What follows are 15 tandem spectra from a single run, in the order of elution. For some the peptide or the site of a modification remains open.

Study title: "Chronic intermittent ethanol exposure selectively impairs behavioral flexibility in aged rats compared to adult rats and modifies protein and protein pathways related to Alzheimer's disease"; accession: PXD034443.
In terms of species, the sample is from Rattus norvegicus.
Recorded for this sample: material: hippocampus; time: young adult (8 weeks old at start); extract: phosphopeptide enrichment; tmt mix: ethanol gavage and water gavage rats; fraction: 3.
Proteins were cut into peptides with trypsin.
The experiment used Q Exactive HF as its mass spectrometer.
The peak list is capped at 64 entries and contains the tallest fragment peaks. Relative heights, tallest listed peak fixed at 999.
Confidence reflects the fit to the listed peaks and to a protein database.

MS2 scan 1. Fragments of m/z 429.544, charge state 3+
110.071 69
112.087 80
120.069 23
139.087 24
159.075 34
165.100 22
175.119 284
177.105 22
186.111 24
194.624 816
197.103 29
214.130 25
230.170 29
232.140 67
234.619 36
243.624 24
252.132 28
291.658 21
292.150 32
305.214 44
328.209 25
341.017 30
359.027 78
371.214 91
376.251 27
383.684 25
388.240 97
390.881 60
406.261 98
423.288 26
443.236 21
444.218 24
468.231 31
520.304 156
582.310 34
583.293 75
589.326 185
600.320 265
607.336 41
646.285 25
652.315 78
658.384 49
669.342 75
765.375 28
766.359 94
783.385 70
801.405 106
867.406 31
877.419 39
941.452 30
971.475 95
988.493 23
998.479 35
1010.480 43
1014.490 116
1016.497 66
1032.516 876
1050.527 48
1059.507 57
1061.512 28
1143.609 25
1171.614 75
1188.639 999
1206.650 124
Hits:
1) (tmtpro)-TNS(ph)PDGRR [0.98]
Assigned peaks: R-NH3 immonium at 112.087; y1 at 175.119; y3-NH3^2 at 186.111; y3^2 at 194.624; int(GR) at 214.130; y4-NH3^2 at 243.624; y5-H2O^2 at 291.658; y5-NH3^2 at 292.150; intact tag at 305.214; y3-NH3 at 371.214; y3 at 388.240; b1 at 406.261; b2 at 520.304; y5-H2O at 582.310; y5-NH3 at 583.293; b3-H3PO4 at 589.326; y5 at 600.320; y6-H3PO4 at 669.342; y7-H3PO4 at 783.385; b5-H3PO4 at 801.405

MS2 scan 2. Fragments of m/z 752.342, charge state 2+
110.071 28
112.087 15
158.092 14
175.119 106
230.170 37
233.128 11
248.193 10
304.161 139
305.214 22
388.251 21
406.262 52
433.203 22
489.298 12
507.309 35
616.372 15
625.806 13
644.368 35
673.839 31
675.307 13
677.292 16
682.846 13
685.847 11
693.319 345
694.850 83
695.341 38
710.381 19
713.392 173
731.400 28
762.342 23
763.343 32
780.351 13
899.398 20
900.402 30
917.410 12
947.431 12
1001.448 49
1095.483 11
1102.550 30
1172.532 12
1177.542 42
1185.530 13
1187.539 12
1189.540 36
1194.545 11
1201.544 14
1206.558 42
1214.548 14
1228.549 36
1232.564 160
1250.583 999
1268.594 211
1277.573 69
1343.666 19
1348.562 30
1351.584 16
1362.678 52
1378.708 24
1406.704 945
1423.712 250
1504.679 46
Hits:
1) (tmtpro)-TTHS(ph)PYEER [0.98]
Assigned peaks: H immonium at 110.071; R-NH3 immonium at 112.087; y1-NH3 at 158.092; y1 at 175.119; y2 at 304.161; intact tag at 305.214; b1 at 406.262; y3 at 433.203; b2-H2O at 489.298; b2 at 507.309; a3 at 616.372; b3 at 644.368; y5-H2O at 675.307; y5 at 693.319; b4-H3PO4 at 713.392; y6-H3PO4 at 762.342; y7-H3PO4 at 899.398; b7-H3PO4 at 1102.550

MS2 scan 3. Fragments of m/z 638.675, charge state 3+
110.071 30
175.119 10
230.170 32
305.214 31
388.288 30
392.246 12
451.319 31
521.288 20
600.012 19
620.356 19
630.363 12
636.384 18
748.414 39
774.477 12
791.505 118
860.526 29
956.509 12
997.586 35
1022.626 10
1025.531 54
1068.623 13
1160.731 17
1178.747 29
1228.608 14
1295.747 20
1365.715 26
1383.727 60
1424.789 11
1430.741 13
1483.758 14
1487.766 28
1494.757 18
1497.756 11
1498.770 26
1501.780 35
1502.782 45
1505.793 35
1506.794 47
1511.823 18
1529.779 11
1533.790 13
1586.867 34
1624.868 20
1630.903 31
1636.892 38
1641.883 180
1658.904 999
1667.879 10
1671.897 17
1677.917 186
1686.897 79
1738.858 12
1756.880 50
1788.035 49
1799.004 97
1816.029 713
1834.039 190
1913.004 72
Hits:
1) (tmtpro)-SEVQAHS(ph)PSRK(tmtpro) [0.90]
Assigned peaks: H immonium at 110.071; intact tag at 305.214; b1 at 392.246; y1 at 451.319; b2 at 521.288; b3 at 620.356; b4 at 748.414; y4-NH3 at 774.477; y4 at 791.505; y5-H3PO4 at 860.526; b6 at 956.509; y6-H3PO4 at 997.586; b7-H3PO4 at 1025.531; y7-H3PO4 at 1068.623; y9-H3PO4 at 1295.747; b10-H3PO4 at 1365.715; y10-H3PO4 at 1424.789

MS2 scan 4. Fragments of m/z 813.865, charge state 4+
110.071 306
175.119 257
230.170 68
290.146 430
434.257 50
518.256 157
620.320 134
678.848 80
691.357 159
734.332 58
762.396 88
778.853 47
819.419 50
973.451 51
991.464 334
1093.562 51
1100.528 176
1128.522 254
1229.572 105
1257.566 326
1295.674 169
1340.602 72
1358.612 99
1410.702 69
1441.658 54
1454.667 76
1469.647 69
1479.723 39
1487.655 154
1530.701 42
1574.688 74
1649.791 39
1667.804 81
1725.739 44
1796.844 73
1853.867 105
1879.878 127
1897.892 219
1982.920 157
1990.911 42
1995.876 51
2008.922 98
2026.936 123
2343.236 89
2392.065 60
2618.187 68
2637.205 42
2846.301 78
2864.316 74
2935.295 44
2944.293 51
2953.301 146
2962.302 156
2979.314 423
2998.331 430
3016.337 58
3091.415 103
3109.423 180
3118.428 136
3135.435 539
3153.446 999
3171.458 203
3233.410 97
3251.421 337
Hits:
1) (tmtpro)-EGEAAGGDHETESTS(ph)DK(tmtpro)ETDIDDR [0.80]
2) (tmtpro)-EGEAAGGDHETEST(ph)SDK(tmtpro)ETDIDDR [0.10]
3) (tmtpro)-EGEAAGGDHETES(ph)TSDK(tmtpro)ETDIDDR [0.10]
The site of the modification is ambiguous.
Assigned peaks under the best match: H immonium at 110.071; y1 at 175.119; y2 at 290.146; b1 at 434.257; y4 at 518.256; b3 at 620.320; b4 at 691.357; y6 at 734.332; b5 at 762.396; b6 at 819.419; b8-H2O at 973.451; b8 at 991.464; a9 at 1100.528; b9 at 1128.522; a10 at 1229.572; b10 at 1257.566; y8 at 1295.674; b11-H2O at 1340.602; b11 at 1358.612; y9 at 1410.702; b12-H2O at 1469.647; y10-H3PO4 at 1479.723; b12 at 1487.655; b13 at 1574.688; y12-H3PO4 at 1667.804; y13-H3PO4 at 1796.844; y14-H3PO4 at 1897.892; y14 at 1995.876; y15-H3PO4 at 2026.936; b20-H3PO4 at 2637.205

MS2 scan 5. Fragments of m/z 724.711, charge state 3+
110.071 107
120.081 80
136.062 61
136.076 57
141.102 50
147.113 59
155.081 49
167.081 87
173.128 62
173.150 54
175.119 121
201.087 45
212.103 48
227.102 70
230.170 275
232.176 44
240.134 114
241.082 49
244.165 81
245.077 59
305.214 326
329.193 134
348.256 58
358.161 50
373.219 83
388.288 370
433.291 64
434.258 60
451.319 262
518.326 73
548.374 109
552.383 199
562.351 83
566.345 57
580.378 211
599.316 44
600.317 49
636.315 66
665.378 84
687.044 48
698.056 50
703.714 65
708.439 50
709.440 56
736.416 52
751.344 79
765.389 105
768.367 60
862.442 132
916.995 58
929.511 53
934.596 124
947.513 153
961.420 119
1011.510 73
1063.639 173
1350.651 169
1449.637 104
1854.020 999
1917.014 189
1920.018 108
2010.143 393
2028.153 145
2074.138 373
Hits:
1) (tmtpro)-K(tmtpro)QS(ph)EPNSM(ox)DK(tmtpro) [0.85]
Assigned peaks: intact tag at 305.214; b2^2 at 433.291; y1 at 451.319; y2 at 566.345; y4-CH4SO at 736.416; b3-H3PO4 at 934.596; y6-CH4SO at 947.513; y6 at 1011.510; b4-H3PO4 at 1063.639

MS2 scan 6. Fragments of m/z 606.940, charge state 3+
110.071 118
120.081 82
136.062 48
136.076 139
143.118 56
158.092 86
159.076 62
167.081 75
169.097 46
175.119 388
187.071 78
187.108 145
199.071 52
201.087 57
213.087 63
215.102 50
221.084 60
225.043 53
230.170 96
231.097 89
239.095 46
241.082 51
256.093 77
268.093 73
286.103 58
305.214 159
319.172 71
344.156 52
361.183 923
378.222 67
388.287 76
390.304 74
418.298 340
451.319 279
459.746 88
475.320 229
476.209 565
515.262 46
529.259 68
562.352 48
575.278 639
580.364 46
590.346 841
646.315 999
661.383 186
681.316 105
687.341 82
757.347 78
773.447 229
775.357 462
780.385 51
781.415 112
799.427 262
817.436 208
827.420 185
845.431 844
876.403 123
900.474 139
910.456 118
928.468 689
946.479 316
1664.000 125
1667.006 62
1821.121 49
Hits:
1) (tmtpro)-LGDAS(ph)DTEAVDGER [0.99]
Assigned peaks: y1-NH3 at 158.092; int(DA-CO) at 159.076; y1 at 175.119; int(DA) at 187.071; int(VD-CO) at 187.108; int(EA) at 201.087; int(TE-H2O) at 213.087; int(VD) at 215.102; int(TE) at 231.097; intact tag at 305.214; y3-NH3 at 344.156; y3 at 361.183; a1 at 390.304; b1 at 418.298; b2 at 475.320; y4 at 476.209; a3 at 562.352; y5 at 575.278; b3 at 590.346; y6 at 646.315; b4 at 661.383; y7-H2O at 757.347; y7 at 775.357; b6-H3PO4 at 845.431; y8 at 876.403; b7-H3PO4 at 946.479

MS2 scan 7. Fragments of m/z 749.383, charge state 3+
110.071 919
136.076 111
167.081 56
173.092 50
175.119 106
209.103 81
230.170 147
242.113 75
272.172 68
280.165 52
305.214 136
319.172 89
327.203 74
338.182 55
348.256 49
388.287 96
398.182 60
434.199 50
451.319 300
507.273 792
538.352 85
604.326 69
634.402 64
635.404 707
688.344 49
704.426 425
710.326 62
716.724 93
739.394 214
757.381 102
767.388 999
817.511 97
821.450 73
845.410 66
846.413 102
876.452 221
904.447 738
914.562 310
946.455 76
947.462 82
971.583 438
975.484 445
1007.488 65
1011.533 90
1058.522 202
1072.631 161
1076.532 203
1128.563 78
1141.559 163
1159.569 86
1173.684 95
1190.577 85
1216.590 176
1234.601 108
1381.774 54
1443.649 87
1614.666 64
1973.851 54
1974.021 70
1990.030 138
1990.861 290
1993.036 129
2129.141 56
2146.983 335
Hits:
1) (tmtpro)-SDPYHATTGPLS(ph)PSK(tmtpro) [0.99]
Assigned peaks: H immonium at 110.071; Y immonium at 136.076; int(AT) at 173.092; int(HA) at 209.103; intact tag at 305.214; int(PYH) at 398.182; y1 at 451.319; b2 at 507.273; y2 at 538.352; b3 at 604.326; y3 at 635.404; y4-H3PO4 at 704.426; precursor-H3PO4^3 at 716.724; a4 at 739.394; b12-H3PO4^2 at 757.381; b4 at 767.388; y5-H3PO4 at 817.511; y13-H3PO4^2 at 821.450; a5 at 876.452; b5 at 904.447; y6-H3PO4 at 914.562; y7-H3PO4 at 971.583; b6 at 975.484; b7-H2O at 1058.522; y8-H3PO4 at 1072.631; b7 at 1076.532; b8-H2O at 1159.569; y9-H3PO4 at 1173.684; b9-H2O at 1216.590; b9 at 1234.601; y11-H3PO4 at 1381.774

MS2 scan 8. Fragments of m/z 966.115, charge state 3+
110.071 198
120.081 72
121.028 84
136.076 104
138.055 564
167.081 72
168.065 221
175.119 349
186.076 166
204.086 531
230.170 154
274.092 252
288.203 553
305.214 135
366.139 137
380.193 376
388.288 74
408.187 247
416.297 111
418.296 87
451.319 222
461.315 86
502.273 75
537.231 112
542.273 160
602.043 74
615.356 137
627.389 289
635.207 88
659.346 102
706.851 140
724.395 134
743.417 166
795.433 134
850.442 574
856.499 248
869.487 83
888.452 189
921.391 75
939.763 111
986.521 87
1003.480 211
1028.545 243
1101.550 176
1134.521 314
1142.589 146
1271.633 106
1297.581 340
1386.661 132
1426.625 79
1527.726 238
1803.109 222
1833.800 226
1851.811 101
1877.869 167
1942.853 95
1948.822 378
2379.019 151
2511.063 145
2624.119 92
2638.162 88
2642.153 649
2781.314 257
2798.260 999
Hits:
1) (tmtpro)-RPSPEDDLT(ph)DDENGDIQLQAQR [0.85]
2) (tmtpro)-RPS(ph)PEDDLTDDENGDIQLQAQR [0.15]
The site of the modification is ambiguous.
Assigned peaks under the best match: y1 at 175.119; intact tag at 305.214; b1 at 461.315; y4 at 502.273; b7-H2O^2 at 542.273; y5 at 615.356; b3-H2O at 627.389; b10-H3PO4^2 at 706.851; y6 at 743.417; y7 at 856.499; b6 at 986.521; y9 at 1028.545; b7 at 1101.550; y10 at 1142.589; y11 at 1271.633; b20^2 at 1297.581; y12 at 1386.661; b11-H3PO4 at 1527.726; b15-H3PO4 at 1942.853

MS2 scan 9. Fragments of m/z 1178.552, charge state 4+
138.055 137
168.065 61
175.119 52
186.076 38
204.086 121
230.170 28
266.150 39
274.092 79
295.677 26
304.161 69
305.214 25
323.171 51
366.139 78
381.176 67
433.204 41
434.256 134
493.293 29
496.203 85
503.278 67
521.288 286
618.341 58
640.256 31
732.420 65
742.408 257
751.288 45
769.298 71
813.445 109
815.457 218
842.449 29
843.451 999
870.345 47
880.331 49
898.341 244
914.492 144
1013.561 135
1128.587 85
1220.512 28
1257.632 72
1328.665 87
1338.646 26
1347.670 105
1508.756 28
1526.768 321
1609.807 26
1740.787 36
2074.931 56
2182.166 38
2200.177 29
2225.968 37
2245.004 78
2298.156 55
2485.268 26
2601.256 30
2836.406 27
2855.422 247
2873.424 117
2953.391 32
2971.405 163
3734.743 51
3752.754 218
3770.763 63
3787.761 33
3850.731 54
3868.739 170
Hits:
1) (tmtpro)-ESPPQPPADDGSEEPGSETSDAK(tmtpro)ST(ph)PTAEDVTAPLVEER [0.75]
2) (tmtpro)-ESPPQPPADDGSEEPGSETSDAK(tmtpro)S(ph)TPTAEDVTAPLVEER [0.15]
The site of the modification is ambiguous.
Assigned peaks under the best match: y1 at 175.119; int(PPA) at 266.150; y2 at 304.161; intact tag at 305.214; int(PPQ) at 323.171; int(PPAD) at 381.176; y3 at 433.204; b1 at 434.256; a2 at 493.293; int(PPADD) at 496.203; b2-H2O at 503.278; b2 at 521.288; b3 at 618.341; y6 at 742.408; y7 at 813.445; a5 at 815.457; b5 at 843.451; y8 at 914.492; y9 at 1013.561; y10 at 1128.587; y11 at 1257.632; y12 at 1328.665; b10 at 1338.646; y14-H2O at 1508.756; y14 at 1526.768; y15-H3PO4 at 1609.807; b14 at 1740.787; y18-H3PO4 at 2200.177; y18 at 2298.156; y21 at 2601.256; y25-H3PO4 at 2873.424; y25-H2O at 2953.391; y25 at 2971.405; y34-H3PO4 at 3770.763; y34-H2O at 3850.731; y34 at 3868.739

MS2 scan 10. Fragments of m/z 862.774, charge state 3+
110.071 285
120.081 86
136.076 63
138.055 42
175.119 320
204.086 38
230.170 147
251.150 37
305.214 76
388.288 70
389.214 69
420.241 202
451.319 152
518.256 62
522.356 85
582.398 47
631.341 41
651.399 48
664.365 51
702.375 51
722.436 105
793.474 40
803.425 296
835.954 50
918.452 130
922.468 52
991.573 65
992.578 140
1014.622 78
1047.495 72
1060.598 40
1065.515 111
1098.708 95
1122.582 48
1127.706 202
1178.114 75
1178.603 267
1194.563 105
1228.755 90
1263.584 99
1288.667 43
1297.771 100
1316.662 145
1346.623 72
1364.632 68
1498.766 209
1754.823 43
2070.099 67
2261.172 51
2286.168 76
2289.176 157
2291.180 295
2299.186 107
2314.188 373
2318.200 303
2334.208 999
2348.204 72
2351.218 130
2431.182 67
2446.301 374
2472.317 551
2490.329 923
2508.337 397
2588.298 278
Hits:
1) (tmtpro)-DPFQESGLHLS(ph)PTAAEAK(tmtpro) [0.98]
Assigned peaks: H immonium at 110.071; F immonium at 120.081; intact tag at 305.214; b1 at 420.241; y1 at 451.319; y2 at 522.356; y3 at 651.399; b3 at 664.365; y4 at 722.436; y5 at 793.474; y7 at 991.573; y8-H3PO4 at 1060.598; b7 at 1065.515; b8 at 1178.603

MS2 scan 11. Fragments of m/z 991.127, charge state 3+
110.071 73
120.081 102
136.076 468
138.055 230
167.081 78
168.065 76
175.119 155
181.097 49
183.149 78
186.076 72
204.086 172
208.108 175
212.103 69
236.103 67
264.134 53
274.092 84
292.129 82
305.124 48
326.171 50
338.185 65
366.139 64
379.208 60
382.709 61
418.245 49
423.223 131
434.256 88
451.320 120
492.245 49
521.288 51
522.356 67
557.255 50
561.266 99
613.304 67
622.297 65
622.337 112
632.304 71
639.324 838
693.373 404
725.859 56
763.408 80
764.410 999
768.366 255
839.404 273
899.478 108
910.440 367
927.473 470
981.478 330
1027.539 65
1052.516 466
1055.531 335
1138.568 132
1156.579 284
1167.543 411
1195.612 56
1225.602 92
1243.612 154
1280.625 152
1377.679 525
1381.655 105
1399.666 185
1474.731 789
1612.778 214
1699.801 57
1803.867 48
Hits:
1) (tmtpro)-ESTAAYQTSSS(ph)PPIDAAAAEPYGFR [0.80]
2) (tmtpro)-ESTAAYQTSS(ph)SPPIDAAAAEPYGFR [0.10]
The site of the modification is ambiguous.
Assigned peaks under the best match: F immonium at 120.081; Y immonium at 136.076; y1 at 175.119; int(YQ-CO) at 264.134; int(YQ) at 292.129; int(PID) at 326.171; y3 at 379.208; int(PPID) at 423.223; b1 at 434.256; b2 at 521.288; y5-NH3 at 622.297; b3 at 622.337; y12-NH3^2 at 632.304; y5 at 639.324; b4 at 693.373; b5 at 764.410; y6 at 768.366; y7 at 839.404; a6 at 899.478; y8 at 910.440; b6 at 927.473; y9 at 981.478; a7 at 1027.539; y10 at 1052.516; b7 at 1055.531; b8-H2O at 1138.568; b8 at 1156.579; y11 at 1167.543; b9-H2O at 1225.602; b9 at 1243.612; y12 at 1280.625; y13 at 1377.679; b11-H3PO4 at 1399.666; y14 at 1474.731

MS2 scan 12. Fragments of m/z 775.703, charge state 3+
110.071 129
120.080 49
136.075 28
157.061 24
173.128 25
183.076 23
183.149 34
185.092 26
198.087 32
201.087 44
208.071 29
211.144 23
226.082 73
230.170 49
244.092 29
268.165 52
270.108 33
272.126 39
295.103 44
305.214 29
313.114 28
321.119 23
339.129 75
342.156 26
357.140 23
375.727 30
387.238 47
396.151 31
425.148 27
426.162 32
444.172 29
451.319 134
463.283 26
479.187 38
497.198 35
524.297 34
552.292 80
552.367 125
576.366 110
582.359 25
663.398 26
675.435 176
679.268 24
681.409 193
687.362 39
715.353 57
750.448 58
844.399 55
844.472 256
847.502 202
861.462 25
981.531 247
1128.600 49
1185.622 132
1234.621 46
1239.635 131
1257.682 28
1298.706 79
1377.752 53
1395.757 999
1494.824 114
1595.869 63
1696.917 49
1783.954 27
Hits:
1) (ac)-ASS(ph)SSSTTVPLGFHYETK(tmtpro) [0.45]
2) (ac)-ASSS(ph)SSTTVPLGFHYETK(tmtpro) [0.35]
3) (ac)-ASSSS(ph)STTVPLGFHYETK(tmtpro) [0.10]
The site of the modification is ambiguous.
Assigned peaks under the best match: H immonium at 110.071; F immonium at 120.080; Y immonium at 136.075; b2-H2O at 183.076; int(PL-CO) at 183.149; b2 at 201.087; int(PL) at 211.144; int(PLG) at 268.165; b3-H3PO4 at 270.108; intact tag at 305.214; int(GFH) at 342.156; b4-H3PO4 at 357.140; b5-H3PO4 at 444.172; y1 at 451.319; int(PLGFH) at 552.292; y2 at 552.367; y3-H2O at 663.398; y3 at 681.409; int(PLGFHY) at 715.353; y4 at 844.472; y5 at 981.531; y6 at 1128.600; y7 at 1185.622; y8 at 1298.706; y9-H2O at 1377.752; y9 at 1395.757; y10 at 1494.824; y11 at 1595.869; y12 at 1696.917; y13 at 1783.954

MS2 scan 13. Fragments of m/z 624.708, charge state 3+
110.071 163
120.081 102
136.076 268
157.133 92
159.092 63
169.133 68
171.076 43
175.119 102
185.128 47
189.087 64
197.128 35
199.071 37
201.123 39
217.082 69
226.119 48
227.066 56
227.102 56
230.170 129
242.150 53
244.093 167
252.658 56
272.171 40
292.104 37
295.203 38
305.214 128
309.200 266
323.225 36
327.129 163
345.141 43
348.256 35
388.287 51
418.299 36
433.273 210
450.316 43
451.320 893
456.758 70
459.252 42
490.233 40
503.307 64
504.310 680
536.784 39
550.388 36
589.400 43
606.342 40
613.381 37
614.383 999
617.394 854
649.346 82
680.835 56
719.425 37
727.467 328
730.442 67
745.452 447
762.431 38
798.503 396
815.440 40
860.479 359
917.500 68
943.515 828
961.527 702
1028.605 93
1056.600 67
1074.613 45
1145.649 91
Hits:
1) (tmtpro)-QALQDTLALYK(tmtpro) [0.99]
Assigned peaks: Y immonium at 136.076; int(AL-CO) at 157.133; int(AL) at 185.128; int(DT-CO) at 189.087; int(DT-H2O) at 199.071; int(DT) at 217.082; int(LQ) at 242.150; int(QD) at 244.093; intact tag at 305.214; int(QDT-H2O) at 327.129; int(QDT) at 345.141; b1 at 433.273; y1 at 451.320; b2 at 504.310; a3 at 589.400; y2 at 614.383; b3 at 617.394; y3 at 727.467; b4 at 745.452; y4 at 798.503; b5 at 860.479; b6-H2O at 943.515; b6 at 961.527; b7-H2O at 1056.600; b7 at 1074.613; b8 at 1145.649

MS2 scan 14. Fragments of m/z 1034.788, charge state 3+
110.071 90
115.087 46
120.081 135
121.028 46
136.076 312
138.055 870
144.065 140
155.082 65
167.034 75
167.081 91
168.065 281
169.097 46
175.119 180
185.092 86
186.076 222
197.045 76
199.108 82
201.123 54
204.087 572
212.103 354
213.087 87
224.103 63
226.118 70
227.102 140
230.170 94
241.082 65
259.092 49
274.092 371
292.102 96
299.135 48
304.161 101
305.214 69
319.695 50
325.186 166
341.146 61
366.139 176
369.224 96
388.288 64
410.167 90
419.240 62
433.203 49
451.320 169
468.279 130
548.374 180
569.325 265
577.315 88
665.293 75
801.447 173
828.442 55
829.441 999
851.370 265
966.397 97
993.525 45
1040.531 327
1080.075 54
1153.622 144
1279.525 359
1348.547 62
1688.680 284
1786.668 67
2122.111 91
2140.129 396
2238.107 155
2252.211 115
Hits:
1) (tmtpro)-YTPYPNLYPDQS(ph)PSEDWTMEER [0.98]
Assigned peaks: Y immonium at 136.076; y1 at 175.119; y2 at 304.161; intact tag at 305.214; int(PNL) at 325.186; int(PDQ) at 341.146; y3 at 433.203; b1 at 468.279; b2 at 569.325; y5 at 665.293; a4 at 801.447; b4 at 829.441; y6 at 851.370; y7 at 966.397; b6 at 1040.531; b7 at 1153.622; y10 at 1279.525; y11-H3PO4 at 1348.547; y14-H3PO4 at 1688.680; y14 at 1786.668

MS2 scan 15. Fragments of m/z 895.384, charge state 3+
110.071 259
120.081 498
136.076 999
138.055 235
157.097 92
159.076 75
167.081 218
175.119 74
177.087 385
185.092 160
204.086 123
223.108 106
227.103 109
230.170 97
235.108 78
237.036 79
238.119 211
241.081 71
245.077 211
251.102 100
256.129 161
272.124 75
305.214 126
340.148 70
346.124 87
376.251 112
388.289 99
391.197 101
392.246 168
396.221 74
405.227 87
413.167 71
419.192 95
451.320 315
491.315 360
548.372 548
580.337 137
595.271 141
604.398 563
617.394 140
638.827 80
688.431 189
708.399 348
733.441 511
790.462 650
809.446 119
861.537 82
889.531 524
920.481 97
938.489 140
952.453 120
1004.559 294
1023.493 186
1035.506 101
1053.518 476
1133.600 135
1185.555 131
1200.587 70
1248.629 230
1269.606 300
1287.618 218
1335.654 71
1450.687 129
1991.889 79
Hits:
1) (tmtpro)-SVIEGVDEDSDLS(ph)DDEPSAYSA [0.95]
Assigned peaks: Y immonium at 136.076; int(GV) at 157.097; y2-H2O at 159.076; int(PS-H2O) at 167.081; y2 at 177.087; int(PS) at 185.092; int(YS-CO) at 223.108; int(EP) at 227.103; int(AY) at 235.108; int(PSA-H2O) at 238.119; int(DE) at 245.077; int(YS) at 251.102; int(PSA) at 256.129; int(GVD) at 272.124; intact tag at 305.214; y3 at 340.148; b1 at 392.246; int(PSAY) at 419.192; b2 at 491.315; y6 at 595.271; b3 at 604.398; b4 at 733.441; b5 at 790.462; a6 at 861.537; b6 at 889.531; b7 at 1004.559; b8 at 1133.600; b9 at 1248.629; b10 at 1335.654; b11 at 1450.687; b16-H3PO4 at 1991.889